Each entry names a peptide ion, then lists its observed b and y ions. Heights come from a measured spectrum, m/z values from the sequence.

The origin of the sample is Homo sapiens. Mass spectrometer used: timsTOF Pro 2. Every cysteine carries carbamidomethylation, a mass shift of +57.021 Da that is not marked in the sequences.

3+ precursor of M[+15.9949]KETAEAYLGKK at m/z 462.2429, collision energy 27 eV
(276.138, 42%) = b2
(304.692, 100%) = y5++
(332.229, 86%) = y3
(353.657, 60%) = b6++
(405.180, 36%) = b3
(445.313, 76%) = y4
(506.228, 41%) = b4
(577.265, 66%) = b5
(608.377, 94%) = y5
(679.414, 48%) = y6
(706.308, 54%) = b6
(777.345, 62%) = b7
(808.456, 62%) = y7
(940.408, 52%) = b8
(980.541, 53%) = y9

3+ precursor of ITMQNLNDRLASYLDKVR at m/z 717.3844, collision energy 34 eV
(215.139, 47%) = b2
(402.282, 58%) = y3
(440.748, 69%) = y7++
(588.281, 35%) = b5
(610.859, 100%) = y10++
(630.393, 61%) = y5
(668.373, 51%) = y11++
(701.365, 24%) = b6
(725.394, 60%) = y12++
(781.936, 79%) = y13++
(793.457, 33%) = y6
(815.408, 31%) = b7
(817.422, 41%) = b14++
(838.958, 69%) = y14++
(880.489, 67%) = y7
(902.987, 50%) = y15++
(951.526, 32%) = y8
(968.507, 45%) = y16++
(1019.031, 50%) = y17++
(1064.610, 35%) = y9
(1199.620, 12%) = b10

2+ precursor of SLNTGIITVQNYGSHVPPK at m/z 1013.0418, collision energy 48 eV
(341.218, 80%) = y3
(416.214, 31%) = b4
(440.287, 92%) = y4
(473.235, 73%) = b5
(577.346, 100%) = y5
(586.320, 75%) = b6
(699.404, 53%) = b7
(721.399, 63%) = y7
(800.451, 77%) = b8
(884.462, 89%) = y8
(899.520, 41%) = b9
(998.505, 58%) = y9
(1027.578, 36%) = b10
(1126.564, 37%) = y10
(1225.632, 100%) = y11
(1326.680, 96%) = y12
(1439.764, 52%) = y13
(1552.848, 70%) = y14
(1585.797, 99%) = b15
(1684.865, 41%) = b16

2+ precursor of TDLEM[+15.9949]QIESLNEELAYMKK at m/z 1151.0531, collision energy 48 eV
(459.209, 71%) = b4
(569.312, 48%) = y4
(606.244, 100%) = b5
(640.349, 84%) = y5
(753.433, 69%) = y6
(976.429, 55%) = b8
(1011.518, 55%) = y8
(1063.461, 53%) = b9
(1325.677, 60%) = y11